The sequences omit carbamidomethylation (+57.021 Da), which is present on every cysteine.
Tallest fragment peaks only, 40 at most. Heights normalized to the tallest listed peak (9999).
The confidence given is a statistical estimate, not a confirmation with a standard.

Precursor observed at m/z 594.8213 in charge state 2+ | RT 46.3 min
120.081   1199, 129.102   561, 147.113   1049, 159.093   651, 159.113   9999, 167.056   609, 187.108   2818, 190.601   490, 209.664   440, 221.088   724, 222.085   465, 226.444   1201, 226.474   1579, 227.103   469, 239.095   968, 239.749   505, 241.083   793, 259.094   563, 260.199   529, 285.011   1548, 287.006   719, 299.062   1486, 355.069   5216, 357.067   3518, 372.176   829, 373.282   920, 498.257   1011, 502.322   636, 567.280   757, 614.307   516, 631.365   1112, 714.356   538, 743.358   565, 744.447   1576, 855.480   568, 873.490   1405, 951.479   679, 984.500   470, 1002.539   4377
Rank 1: SVEELEELLK
Confidence in the match: firm, 99%
Calculated monoisotopic mass: 1187.6285 Da; Mass error: -0.4 ppm; Matched intensity: 51%; Stretches of unproven order: S1-V2
Fragment annotation: 159.11 (a(2)+); 1002.54 (y(8)+); 187.11 (b(2)+); 744.45 (y(6)+); 873.49 (y(7)+); 631.37 (y(5)+); 147.11 (y(1)+); 373.28 (y(3)+); 372.18 (int. EEL); 241.08 (int. EE-H2O); 502.32 (y(4)+); 855.48 (y(7)-H2O+); 259.09 (int. EE); 129.10 (y(1)-H2O+); 260.20 (y(2)+)

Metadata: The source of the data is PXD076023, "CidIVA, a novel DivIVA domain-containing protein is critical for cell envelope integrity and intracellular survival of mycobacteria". Conditions of this sample: organism: Mycobacterium smegmatis; material: cell lysate immunoprecipitate; treatment: anti-FLAG pull-down; time: 12 h growth. Digestion: trypsin. The instrument in this experiment was orbitrap; ions were fragmented by HCD.